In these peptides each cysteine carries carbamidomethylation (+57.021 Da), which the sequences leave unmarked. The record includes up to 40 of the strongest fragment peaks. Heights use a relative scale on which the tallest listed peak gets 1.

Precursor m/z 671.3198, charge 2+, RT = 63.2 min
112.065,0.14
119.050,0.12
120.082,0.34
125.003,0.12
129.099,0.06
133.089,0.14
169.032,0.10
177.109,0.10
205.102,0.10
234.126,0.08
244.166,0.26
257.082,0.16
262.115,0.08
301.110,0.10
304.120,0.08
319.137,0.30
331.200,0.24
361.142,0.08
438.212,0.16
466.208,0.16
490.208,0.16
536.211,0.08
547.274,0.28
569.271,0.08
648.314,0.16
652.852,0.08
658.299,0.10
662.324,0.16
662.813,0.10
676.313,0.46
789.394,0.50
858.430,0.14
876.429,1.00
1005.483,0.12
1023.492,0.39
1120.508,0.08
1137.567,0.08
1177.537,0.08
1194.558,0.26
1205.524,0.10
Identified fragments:
F immonium	120.082
y2	244.166
b3	319.137
y3	331.200
a4	438.212
b4	466.208
b5-NH3	536.211
y5	547.274
y10²⁺	569.271
b6-H2O	648.314
y6-H2O	658.299
p-H2O²⁺	662.324
p-NH3²⁺	662.813
y6	676.313
y7	789.394
y8-H2O	858.430
y8	876.429
y9-H2O	1005.483
y9	1023.492
y10-NH3	1120.508
b11-H2O	1177.537
y11	1194.558
Peptide: FGNFSIESESPK
Match confidence: 0.99
Not ruled out: none close
Modified residues: none
Precursor error: +0.1 ppm
Matched intensity: 74%
Backbone bonds with an ion: 9 of 11
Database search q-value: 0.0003
Order not shown by the fragments: S8-E9, P11-K12

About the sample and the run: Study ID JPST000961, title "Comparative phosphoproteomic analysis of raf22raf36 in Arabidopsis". The sample analysed here came from Arabidopsis thaliana. Proteolytic enzyme: trypsin. Mass spectrometer used: TripleTOF 5600.